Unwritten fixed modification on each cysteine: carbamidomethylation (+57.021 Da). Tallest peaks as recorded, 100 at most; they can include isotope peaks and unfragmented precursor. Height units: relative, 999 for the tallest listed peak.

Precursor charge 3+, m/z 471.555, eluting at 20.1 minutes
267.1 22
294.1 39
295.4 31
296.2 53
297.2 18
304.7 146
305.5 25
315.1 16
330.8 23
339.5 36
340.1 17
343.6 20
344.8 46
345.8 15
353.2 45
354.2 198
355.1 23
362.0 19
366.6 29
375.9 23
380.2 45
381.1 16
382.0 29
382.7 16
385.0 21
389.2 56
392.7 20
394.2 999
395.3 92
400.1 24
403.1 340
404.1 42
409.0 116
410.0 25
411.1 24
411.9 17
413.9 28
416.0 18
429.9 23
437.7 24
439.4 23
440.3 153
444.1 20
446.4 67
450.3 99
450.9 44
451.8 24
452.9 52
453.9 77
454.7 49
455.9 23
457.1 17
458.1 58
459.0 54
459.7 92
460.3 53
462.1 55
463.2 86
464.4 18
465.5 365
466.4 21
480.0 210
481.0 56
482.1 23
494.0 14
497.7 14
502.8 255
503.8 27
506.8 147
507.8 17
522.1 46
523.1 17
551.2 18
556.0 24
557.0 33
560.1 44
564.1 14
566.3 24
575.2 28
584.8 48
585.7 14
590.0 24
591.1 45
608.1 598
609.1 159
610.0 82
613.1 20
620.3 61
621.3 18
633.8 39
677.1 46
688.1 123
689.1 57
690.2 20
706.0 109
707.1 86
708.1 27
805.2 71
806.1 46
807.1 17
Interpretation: RYSDPSVQADM[Oxidation]K [0.99]
Elemental formula: C58H93N17O22S
Calculated monoisotopic mass: 1411.6402 Da
Bond coverage: 6 of 11
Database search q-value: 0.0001
Neutral mass: 1411.643 Da
Stretches of unproven order: R1-D4, P5-S6, M11-K12
Peak labels: 294.1 y2; 304.7 y5 2+; 354.2 y6 2+; 394.2 b7-H2O 2+; 403.1 b7 2+; 409.0 y3; 410.0 y3 isotope; 465.5 prec-H2O 3+; 480.0 y4; 481.0 y4 isotope; 502.8 b9 2+; 522.1 b4; 523.1 b4 isotope; 608.1 y5; 609.1 y5 isotope; 706.0 b6; 805.2 b7; 806.1 b7 isotope

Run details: Peptides were generated by digestion with trypsin. Which fragmentation method? CID. The fragment scans are low resolution (about ±0.5 m/z).